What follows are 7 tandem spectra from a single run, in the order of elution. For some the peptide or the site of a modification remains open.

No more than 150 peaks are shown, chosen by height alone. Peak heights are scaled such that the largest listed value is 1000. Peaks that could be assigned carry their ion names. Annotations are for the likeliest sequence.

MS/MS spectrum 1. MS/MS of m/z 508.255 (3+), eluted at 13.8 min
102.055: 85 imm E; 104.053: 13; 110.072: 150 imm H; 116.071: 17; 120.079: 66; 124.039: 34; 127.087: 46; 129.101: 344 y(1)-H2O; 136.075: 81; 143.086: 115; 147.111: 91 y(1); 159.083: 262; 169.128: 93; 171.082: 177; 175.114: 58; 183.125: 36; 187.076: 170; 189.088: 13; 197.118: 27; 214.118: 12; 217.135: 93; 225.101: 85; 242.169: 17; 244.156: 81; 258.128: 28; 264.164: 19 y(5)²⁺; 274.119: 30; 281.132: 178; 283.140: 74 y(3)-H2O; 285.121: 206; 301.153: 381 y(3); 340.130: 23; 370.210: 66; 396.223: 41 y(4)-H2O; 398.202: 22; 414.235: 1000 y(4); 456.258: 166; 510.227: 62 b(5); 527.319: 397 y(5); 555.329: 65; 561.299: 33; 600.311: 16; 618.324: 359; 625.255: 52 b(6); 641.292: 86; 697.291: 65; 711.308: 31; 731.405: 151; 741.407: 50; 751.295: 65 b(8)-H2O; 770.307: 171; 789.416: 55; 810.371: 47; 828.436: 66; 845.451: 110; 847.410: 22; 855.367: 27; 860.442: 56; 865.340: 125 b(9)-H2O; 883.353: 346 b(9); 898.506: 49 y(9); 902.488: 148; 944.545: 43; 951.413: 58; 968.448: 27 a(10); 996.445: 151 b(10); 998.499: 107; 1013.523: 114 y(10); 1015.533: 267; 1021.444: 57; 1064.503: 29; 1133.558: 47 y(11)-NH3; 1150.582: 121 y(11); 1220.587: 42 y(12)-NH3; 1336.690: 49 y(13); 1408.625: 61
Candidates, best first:
#1 GEVSHDGSNLIIN(-nh3)GK (confidence 0.75)

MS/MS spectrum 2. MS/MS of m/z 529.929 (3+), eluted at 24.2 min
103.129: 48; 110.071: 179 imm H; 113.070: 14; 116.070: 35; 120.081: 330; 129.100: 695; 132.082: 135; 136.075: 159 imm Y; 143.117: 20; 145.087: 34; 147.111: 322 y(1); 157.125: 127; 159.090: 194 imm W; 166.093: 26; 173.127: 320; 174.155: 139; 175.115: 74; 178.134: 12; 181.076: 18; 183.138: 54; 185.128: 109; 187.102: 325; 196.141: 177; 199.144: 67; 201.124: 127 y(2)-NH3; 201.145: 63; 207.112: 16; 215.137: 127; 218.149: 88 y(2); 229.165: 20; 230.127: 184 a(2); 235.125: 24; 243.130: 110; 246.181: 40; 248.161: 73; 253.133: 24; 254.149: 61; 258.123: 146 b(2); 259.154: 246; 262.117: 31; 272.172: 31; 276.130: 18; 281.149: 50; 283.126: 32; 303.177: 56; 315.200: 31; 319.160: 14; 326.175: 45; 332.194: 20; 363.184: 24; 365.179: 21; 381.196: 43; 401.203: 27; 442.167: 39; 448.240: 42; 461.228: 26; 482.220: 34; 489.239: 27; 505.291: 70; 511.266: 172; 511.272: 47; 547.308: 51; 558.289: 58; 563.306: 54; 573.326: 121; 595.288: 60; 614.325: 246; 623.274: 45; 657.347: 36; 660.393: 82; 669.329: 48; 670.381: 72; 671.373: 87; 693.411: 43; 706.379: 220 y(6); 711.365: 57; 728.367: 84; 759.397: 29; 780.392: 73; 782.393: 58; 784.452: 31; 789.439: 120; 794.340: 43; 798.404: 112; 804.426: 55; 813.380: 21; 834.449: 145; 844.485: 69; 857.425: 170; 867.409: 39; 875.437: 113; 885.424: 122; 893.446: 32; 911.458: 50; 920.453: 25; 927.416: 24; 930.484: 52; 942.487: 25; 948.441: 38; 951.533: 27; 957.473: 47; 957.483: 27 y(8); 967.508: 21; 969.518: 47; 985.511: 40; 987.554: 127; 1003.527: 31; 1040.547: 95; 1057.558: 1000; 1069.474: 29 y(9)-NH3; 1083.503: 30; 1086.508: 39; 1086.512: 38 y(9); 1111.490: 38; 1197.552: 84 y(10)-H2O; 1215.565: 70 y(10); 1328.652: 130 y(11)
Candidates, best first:
#1 AWLEENHPDLYAK selected as M+2 (confidence 0.99)
PTMs: none | Elemental formula: C73H104N18O22 | Bond coverage: 7 of 12 | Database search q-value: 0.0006

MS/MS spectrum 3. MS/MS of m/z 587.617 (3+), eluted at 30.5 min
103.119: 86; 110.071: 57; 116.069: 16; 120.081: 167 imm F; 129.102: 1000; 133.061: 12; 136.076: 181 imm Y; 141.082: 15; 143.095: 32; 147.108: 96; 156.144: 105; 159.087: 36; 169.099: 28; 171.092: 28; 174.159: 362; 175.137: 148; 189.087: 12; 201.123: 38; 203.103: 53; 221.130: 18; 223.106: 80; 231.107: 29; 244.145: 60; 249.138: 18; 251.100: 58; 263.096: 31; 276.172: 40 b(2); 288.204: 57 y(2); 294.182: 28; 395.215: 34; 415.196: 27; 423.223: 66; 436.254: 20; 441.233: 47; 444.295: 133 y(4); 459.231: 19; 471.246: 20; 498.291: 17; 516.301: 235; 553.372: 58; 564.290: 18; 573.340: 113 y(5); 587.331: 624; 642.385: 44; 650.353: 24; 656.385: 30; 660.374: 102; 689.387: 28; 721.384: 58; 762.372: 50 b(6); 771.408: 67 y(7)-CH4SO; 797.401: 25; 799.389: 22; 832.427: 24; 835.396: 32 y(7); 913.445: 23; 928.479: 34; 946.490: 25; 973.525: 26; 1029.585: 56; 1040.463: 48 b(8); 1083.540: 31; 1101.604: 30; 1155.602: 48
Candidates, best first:
#1 FKLEEDYDM(ox)EGVLR selected as M+1 (confidence 0.80)

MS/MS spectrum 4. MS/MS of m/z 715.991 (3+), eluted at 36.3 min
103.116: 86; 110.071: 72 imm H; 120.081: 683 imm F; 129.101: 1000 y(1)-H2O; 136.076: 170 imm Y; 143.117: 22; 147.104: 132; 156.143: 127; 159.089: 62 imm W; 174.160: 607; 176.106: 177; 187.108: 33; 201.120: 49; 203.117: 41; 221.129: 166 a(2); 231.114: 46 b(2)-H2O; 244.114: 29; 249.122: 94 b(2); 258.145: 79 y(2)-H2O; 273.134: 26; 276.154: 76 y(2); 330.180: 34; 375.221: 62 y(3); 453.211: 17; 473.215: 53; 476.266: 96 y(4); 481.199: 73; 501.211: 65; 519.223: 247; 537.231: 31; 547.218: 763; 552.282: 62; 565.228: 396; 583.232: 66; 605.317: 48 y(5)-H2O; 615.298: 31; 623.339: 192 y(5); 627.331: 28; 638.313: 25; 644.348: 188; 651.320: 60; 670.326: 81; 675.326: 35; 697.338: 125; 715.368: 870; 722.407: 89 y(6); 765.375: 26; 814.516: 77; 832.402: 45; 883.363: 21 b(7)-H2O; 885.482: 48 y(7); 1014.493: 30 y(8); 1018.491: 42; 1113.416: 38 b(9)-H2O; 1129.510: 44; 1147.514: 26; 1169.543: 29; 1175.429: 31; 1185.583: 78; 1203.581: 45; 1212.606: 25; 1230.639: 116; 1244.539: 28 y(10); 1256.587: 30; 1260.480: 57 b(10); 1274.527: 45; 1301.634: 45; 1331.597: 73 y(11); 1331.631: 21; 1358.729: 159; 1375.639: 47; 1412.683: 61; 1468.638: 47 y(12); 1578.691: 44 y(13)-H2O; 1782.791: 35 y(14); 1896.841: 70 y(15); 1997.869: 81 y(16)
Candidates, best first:
#1 FTNWQHSDDEYVFTVEK selected as M+1 (confidence 0.99)
PTMs: none | Elemental formula: C98H133N23O32 | Bond coverage: 13 of 16 | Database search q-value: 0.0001

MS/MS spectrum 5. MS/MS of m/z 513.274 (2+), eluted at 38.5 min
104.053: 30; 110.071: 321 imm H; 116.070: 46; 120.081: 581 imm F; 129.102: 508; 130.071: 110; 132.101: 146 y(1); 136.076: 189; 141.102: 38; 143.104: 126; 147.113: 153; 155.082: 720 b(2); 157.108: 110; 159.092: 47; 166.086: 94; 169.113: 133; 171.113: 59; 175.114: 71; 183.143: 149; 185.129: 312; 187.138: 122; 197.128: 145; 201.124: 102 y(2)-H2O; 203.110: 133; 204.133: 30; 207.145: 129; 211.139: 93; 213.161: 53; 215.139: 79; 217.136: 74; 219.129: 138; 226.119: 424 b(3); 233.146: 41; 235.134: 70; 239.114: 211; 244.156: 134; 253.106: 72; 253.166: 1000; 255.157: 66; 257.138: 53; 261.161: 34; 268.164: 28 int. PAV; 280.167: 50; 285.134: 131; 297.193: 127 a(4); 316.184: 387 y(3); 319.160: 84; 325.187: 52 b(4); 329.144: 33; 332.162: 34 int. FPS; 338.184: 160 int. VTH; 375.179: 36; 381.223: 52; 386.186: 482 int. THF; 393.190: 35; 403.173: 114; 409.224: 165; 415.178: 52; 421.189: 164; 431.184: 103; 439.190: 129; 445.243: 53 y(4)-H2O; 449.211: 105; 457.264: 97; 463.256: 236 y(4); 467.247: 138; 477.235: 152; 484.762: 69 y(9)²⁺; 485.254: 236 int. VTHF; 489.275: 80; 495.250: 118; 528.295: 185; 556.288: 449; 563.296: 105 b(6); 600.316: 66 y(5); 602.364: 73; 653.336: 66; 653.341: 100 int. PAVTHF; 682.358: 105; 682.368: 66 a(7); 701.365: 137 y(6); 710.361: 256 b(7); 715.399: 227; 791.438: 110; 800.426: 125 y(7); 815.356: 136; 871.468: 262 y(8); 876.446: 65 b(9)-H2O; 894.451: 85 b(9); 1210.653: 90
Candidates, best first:
#1 GPAVTHFPSL (confidence 0.99)
PTMs: none | Elemental formula: C48H72N12O13 | Bond coverage: 8 of 9 | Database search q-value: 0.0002

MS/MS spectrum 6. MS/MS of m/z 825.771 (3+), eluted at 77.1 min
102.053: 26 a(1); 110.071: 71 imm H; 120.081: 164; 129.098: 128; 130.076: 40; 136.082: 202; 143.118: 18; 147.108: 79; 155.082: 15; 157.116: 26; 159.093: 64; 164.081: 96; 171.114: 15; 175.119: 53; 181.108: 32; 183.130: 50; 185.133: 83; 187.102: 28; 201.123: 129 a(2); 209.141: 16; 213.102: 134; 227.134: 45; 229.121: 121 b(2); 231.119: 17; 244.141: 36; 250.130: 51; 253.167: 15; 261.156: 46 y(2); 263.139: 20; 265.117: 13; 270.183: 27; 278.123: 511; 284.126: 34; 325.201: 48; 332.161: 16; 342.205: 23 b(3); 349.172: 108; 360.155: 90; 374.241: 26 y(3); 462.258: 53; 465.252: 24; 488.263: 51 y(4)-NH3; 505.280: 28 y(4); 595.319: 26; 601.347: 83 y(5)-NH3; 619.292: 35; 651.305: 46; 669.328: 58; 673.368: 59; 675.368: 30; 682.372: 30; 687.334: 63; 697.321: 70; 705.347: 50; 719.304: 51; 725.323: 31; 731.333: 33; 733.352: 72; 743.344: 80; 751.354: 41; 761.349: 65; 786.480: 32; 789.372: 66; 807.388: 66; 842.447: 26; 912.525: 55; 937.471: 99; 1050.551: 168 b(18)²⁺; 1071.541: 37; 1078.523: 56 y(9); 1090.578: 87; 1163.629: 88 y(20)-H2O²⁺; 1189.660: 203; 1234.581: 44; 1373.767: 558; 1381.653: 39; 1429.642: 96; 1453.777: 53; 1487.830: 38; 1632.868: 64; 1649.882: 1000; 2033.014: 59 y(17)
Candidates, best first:
#1 EVLVYLTHLDVLDTEDIMLNK selected as M+2 (confidence 0.25)

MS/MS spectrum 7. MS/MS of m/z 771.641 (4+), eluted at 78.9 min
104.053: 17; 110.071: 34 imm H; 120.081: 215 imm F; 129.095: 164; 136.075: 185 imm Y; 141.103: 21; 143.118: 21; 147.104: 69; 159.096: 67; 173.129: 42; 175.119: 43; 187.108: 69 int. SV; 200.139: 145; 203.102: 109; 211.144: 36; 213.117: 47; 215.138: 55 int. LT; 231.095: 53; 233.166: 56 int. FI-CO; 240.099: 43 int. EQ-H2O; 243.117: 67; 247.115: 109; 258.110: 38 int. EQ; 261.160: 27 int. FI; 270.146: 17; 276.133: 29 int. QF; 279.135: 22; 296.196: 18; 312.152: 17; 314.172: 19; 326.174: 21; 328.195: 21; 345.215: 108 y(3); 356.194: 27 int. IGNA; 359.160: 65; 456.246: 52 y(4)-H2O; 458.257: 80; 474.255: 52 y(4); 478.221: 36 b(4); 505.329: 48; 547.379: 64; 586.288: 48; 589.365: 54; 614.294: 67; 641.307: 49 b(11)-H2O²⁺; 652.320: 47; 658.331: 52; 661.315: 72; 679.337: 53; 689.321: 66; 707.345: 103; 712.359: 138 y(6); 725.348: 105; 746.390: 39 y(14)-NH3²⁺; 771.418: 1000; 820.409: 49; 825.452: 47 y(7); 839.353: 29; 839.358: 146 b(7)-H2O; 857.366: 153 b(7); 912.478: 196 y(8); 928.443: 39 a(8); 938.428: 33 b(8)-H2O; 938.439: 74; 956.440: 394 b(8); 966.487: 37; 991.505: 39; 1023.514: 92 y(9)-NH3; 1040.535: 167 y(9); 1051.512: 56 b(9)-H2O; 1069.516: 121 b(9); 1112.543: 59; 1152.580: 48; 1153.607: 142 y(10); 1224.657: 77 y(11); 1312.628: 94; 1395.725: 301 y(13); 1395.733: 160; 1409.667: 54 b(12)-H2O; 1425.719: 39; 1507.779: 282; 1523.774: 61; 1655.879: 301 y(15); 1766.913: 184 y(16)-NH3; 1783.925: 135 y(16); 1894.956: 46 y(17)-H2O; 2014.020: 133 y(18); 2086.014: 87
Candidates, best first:
#1 KYADEYSVLTEQFIGNALQSITHEPTK selected as M+1 (confidence 0.98)
PTMs: none | Elemental formula: C138H212N34O46 | Bond coverage: 15 of 26 | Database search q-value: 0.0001

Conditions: Digestion was done with trypsin.